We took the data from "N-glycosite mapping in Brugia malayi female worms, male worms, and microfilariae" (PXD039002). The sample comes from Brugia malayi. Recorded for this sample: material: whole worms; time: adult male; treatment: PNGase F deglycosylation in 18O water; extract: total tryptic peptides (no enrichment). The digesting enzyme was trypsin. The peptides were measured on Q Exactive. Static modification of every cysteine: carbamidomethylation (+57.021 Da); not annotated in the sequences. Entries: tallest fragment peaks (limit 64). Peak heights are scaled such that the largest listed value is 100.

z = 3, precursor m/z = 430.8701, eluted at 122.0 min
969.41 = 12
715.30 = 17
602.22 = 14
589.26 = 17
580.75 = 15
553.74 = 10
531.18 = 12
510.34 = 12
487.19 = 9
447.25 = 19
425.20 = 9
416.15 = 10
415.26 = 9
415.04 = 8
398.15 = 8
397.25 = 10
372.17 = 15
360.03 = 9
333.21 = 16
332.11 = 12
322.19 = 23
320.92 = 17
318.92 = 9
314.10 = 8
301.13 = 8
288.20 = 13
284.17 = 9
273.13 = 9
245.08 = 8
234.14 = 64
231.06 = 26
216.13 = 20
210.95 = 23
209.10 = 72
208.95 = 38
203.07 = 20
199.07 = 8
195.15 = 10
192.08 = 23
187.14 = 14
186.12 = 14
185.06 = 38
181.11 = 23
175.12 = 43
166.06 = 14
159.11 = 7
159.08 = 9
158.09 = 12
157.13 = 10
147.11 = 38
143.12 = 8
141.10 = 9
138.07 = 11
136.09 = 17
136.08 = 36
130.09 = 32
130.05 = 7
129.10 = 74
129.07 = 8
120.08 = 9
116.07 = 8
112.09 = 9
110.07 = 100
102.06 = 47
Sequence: IAHYDDENVSK
Assignment confidence: very strong, 99%
Elemental formula: C55H83N15O21
Precursor mass error: -0.3 ppm
Cleavages seen: 8 of 10
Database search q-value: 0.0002
Organism: Brugia malayi
Measured neutral mass: 1289.588 Da
Order not fixed by the main ion series: Y4-D6
Marked peaks:
969.41 = 12 y(8)
715.30 = 17 b(6)
602.22 = 14 ?
589.26 = 17 y(10)++
580.75 = 15 y(10)-NH3++
553.74 = 10 y(9)++
531.18 = 12 int(HYDD)
510.34 = 12 ?
487.19 = 9 int(AHYD)
447.25 = 19 y(4)
425.20 = 9 precursor-NH3+++
416.15 = 10 int(HYD)
415.26 = 9 ?
415.04 = 8 ?
398.15 = 8 ?
397.25 = 10 ?
372.17 = 15 int(AHY)
360.03 = 9 ?
333.21 = 16 y(3)
332.11 = 12 ?
322.19 = 23 b(3)
320.92 = 17 ?
318.92 = 9 ?
314.10 = 8 ?
301.13 = 8 ?
288.20 = 13 ?
284.17 = 9 ?
273.13 = 9 ?
245.08 = 8 ?
234.14 = 64 y(2)
231.06 = 26 ?
216.13 = 20 y(2)-H2O
210.95 = 23 ?
209.10 = 72 ?
208.95 = 38 ?
203.07 = 20 ?
199.07 = 8 ?
195.15 = 10 ?
192.08 = 23 ?
187.14 = 14 ?
186.12 = 14 ?
185.06 = 38 ?
181.11 = 23 ?
175.12 = 43 ?
166.06 = 14 ?
159.11 = 7 ?
159.08 = 9 ?
158.09 = 12 ?
157.13 = 10 a(2)
147.11 = 38 y(1)
143.12 = 8 ?
141.10 = 9 ?
138.07 = 11 ?
136.09 = 17 ?
136.08 = 36 imm. Y
130.09 = 32 y(1)-NH3
130.05 = 7 ?
129.10 = 74 y(1)-H2O
129.07 = 8 ?
120.08 = 9 ?
116.07 = 8 ?
112.09 = 9 ?
110.07 = 100 imm. H
102.06 = 47 imm. E